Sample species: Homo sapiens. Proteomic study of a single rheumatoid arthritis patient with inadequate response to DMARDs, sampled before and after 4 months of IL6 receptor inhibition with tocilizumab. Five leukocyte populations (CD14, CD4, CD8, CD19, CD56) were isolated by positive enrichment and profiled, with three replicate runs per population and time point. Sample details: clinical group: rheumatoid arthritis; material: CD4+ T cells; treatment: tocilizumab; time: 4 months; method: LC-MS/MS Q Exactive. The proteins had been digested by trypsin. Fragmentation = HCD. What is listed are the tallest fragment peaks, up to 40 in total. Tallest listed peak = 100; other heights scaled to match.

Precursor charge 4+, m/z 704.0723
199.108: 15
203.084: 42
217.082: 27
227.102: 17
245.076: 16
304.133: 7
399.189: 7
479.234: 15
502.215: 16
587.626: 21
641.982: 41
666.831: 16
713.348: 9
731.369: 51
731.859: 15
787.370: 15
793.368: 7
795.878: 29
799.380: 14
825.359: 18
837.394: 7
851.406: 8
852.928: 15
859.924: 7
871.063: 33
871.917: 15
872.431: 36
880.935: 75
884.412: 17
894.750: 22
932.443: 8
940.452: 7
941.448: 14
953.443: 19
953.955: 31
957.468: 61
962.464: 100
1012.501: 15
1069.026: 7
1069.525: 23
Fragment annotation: b2 (203.084), int(TD) (217.082), int(DE) (245.076), b3 (304.133), y15^3 (587.626), y16^3 (641.982), y11^2 (666.831), y12^2 (731.369), y13-NH3^2 (787.370), y13^2 (795.878), y21^3 (837.394), y22^3 (871.063), y15-H2O^2 (871.917), y15-NH3^2 (872.431), y15^2 (880.935), y23^3 (894.750), y16-H2O^2 (953.443), y16-NH3^2 (953.955), y16^2 (962.464), y18^2 (1069.026)
Peptide candidates:
- MATDEENVYGLEENAQSRQESTRR: fairly confident
PTMs: none
Elemental formula: C112H181N37O46S
Theoretical neutral mass: 2812.2682 Da
Precursor mass error: -2.9 ppm
Intensity explained: 66%
From protein: GTPase IMAP family member 1 (GIMAP1, Q8WWP7)
Residues: 6-29
Observed mass: 2812.260 Da